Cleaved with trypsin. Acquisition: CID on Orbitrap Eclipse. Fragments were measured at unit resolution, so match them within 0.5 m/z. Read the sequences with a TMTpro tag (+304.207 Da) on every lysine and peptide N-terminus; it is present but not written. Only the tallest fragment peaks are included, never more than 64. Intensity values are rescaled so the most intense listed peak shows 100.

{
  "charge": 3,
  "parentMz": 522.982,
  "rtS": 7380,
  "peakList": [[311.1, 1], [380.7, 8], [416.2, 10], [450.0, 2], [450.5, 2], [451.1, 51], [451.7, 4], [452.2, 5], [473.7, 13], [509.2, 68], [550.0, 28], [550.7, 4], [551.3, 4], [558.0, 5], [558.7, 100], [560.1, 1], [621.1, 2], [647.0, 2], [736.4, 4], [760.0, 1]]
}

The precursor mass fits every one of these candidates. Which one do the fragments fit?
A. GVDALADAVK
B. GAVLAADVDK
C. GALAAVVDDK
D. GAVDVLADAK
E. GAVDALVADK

A: GVDALADAVK.

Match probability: 99%
Annotation: b5 2+ 380.7 | b6 2+ 416.2 | y1 451.1 | y6-H2O 2+ 451.7 | b7 2+ 473.7 | b8 2+ 509.2 | y2 or b9-H2O 2+ 550.0 | b3-H2O 558.0 | b9 2+ 558.7 | y4 736.4